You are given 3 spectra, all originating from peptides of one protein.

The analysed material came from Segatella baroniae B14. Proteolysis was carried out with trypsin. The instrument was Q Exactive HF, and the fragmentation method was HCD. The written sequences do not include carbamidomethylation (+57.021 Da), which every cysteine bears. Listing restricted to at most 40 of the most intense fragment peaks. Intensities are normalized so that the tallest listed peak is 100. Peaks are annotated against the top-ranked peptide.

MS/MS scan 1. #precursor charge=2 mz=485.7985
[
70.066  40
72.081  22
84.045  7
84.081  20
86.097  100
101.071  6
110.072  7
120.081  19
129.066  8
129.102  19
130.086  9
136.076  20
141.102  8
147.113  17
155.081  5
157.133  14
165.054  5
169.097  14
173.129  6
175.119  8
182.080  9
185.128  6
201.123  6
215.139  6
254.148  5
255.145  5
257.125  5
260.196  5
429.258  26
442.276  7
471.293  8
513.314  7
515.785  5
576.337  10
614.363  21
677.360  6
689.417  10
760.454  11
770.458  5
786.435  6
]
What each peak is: 147.11 -> y1, 576.34 -> y6, 689.42 -> y7, 760.45 -> y8, 429.26 -> y9++, 129.10 -> y1-H2O, 130.09 -> y1-NH3, 201.12 -> y2-NH3, 471.29 -> y5-H2O, 141.10 -> internal PA-CO, 157.13 -> internal AI-CO, 169.10 -> internal PA, 185.13 -> internal AI, 70.07 -> immonium P, 84.08 -> immonium K-NH3, 86.10 -> immonium L/I
Call: IPAISISAAK
Chance of being right: 99%

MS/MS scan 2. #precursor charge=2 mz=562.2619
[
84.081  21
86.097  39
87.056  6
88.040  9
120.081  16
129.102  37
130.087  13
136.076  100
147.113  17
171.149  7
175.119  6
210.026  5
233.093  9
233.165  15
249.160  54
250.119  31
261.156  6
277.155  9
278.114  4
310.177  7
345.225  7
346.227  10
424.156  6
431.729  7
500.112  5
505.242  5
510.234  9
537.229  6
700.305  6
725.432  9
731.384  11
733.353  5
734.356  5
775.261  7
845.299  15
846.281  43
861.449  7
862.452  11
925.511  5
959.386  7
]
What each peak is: 147.11 -> y1, 310.18 -> y2, 731.38 -> y6, 505.24 -> y8++, 278.11 -> b2, 129.10 -> y1-H2O, 130.09 -> y1-NH3, 87.06 -> a1, 250.12 -> a2, 249.16 -> internal LY-CO, 277.16 -> internal LY, 424.16 -> internal DGHN, 84.08 -> immonium K-NH3, 86.10 -> immonium L/I, 88.04 -> immonium D, 136.08 -> immonium Y
Call: NYDGHNLYK
Chance of being right: 99%

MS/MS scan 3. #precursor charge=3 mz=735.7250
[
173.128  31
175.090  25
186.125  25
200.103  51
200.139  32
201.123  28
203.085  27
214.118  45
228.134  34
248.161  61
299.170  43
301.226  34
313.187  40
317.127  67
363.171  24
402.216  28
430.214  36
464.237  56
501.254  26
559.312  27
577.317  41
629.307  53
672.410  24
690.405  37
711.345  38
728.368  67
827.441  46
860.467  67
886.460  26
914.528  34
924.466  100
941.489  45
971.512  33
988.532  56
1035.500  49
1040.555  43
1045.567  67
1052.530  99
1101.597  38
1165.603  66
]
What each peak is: 248.16 -> y2, 464.24 -> y4, 577.32 -> y5, 690.41 -> y6, 924.47 -> y8, 1052.53 -> y9, 1165.60 -> y10, 203.09 -> b2, 317.13 -> b3, 430.21 -> b4, 501.25 -> b5, 629.31 -> b6, 728.37 -> b7, 827.44 -> b8, 941.49 -> b9, 1040.56 -> b10, 559.31 -> y5-H2O, 860.47 -> y8-CH4SO, 988.53 -> y9-CH4SO, 1035.50 -> y9-NH3, 711.35 -> b7-NH3, 175.09 -> a2, 402.22 -> a4, 186.13 -> internal VN-CO, 200.10 -> internal AQ, 200.14 -> internal NI-CO, 214.12 -> internal VN, 228.13 -> internal NI, 299.17 -> internal ANI, 313.19 -> internal IAQ
Call: MANIAQVVNVLQSM(+15.99)ILTDTK
Chance of being right: 99%

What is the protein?
non-reducing end alpha-L-arabinofuranosidase (PBR_2547, D8DYQ2).

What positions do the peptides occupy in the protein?
NYDGHNLYK (220-228), MANIAQVVNVLQSMILTDTK (360-379), IPAISISAAK (429-438).

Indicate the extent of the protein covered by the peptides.
Covered: 39 of 523 residues = 7%.